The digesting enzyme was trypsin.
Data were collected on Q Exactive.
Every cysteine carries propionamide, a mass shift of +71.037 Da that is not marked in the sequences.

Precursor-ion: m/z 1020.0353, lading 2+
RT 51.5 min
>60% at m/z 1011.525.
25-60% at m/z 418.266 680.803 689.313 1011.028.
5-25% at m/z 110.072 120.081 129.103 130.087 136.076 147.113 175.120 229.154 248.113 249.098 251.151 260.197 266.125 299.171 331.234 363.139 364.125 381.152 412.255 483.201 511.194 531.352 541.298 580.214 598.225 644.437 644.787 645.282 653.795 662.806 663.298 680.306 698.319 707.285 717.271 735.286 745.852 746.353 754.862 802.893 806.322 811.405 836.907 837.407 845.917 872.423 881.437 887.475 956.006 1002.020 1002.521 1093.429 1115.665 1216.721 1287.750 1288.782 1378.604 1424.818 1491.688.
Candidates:
* QHDFSHATGELTALLSAIK 99%
Modified residues: none
Formula: C90H143N25O29
Intensity explained: 75%
Bond coverage: 14 of 18
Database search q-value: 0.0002
Order taken from the database: F4-S5, G9-T12
Peak labels: 1011.525 [precursor-NH3 2+]; 1011.028 [precursor-H2O 2+]; 689.313 [b13-H2O 2+]; 418.266 [y4]; 746.353 [b14-NH3 2+]; 1287.750 [y13]; 147.113 [y1]; 1216.721 [y12]; 260.197 [y2]; 120.081 [immonium F]; 698.319 [b13 2+]; 110.072 [immonium H]; 754.862 [b14 2+]; 249.098 [b2-NH3]; 745.852 [b14-H2O 2+]; 531.352 [y5]; 364.125 [b3-NH3]; 845.917 [b16-H2O 2+]; 129.103 [y1-H2O]; 1424.818 [y14]; 331.234 [y3]; 653.795 [b12-H2O 2+]; 266.125 [b2]; 381.152 [b3]; 1115.665 [y11]; 735.286 [b6-NH3]; 887.475 [y17 2+]; 806.322 [b7-NH3]; 1491.688 [b14-NH3]; 363.139 [b3-H2O]; 811.405 [b15 2+]; 511.194 [b4-NH3]; 802.893 [b15-NH3 2+]; 130.087 [y1-NH3]; 598.225 [b5-NH3]; 248.113 [b2-H2O]; 1093.429 [b10-NH3]; 662.806 [b12 2+]; 644.437 [y6]; 881.437 [b17-H2O 2+]; 956.006 [y18 2+]; 1378.604 [b13-NH3]